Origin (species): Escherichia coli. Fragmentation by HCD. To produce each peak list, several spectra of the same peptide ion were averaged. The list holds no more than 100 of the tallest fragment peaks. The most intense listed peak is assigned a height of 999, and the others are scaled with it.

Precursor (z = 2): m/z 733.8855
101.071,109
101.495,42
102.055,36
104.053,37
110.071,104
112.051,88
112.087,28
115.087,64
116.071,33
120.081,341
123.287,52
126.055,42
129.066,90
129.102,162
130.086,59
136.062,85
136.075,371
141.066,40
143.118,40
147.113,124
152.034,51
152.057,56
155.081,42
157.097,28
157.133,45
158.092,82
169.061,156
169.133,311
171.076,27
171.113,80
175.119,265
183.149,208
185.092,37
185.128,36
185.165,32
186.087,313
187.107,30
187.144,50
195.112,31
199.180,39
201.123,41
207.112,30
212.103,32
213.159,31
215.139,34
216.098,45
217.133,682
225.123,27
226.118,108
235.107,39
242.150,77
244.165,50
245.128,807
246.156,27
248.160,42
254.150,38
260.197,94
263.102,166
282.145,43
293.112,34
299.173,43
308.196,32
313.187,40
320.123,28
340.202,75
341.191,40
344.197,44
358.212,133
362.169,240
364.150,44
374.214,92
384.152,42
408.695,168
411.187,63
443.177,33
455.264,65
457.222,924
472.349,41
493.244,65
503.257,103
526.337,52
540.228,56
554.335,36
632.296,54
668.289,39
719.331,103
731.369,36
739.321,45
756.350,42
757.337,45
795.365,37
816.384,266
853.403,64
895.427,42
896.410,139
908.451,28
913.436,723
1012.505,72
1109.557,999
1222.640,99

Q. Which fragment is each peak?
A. [(175.119, "y1 +R"), (246.156, "y2 +A"), (374.214, "y3 +Q"), (503.257, "y4 +E"), (632.296, "y5 +E"), (719.331, "y6 +S"), (816.384, "y7 +P"), (408.695, "y7 2+"), (913.436, "y8 +P"), (457.222, "y8 2+"), (1012.505, "y9 +V"), (1109.557, "y10 +P"), (1222.640, "y11 +I"), (245.128, "b2 +FP"), (358.212, "b3 +I"), (455.264, "b4 +P"), (554.335, "b5 +V"), (158.092, "y1-NH3"), (895.427, "y8-H2O"), (896.410, "y8-NH3"), (340.202, "b3-H2O"), (217.133, "a2"), (526.337, "a5"), (157.097, "int PS-CO"), (185.092, "int PS"), (195.112, "int PP"), (282.145, "int PPS"), (308.196, "int PIP"), (411.187, "int PPSE"), (443.177, "int PSEE"), (540.228, "int PPSEE"), (668.289, "int PPSEEQ"), (101.071, "imm. Q"), (102.055, "imm. E"), (112.087, "imm. R-NH3"), (120.081, "imm. F")]

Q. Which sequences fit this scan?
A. FPIPVPPSEEQAR
Probability correct: 99%
Also possible: -

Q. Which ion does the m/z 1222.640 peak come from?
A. m/z 1222.640, ion y11, the last 11 residues (IPVPPSEEQAR), charge 1+.

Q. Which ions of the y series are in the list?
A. y1, y2, y3, y4, y5, y6, y7, y8, y9, y10 and y11.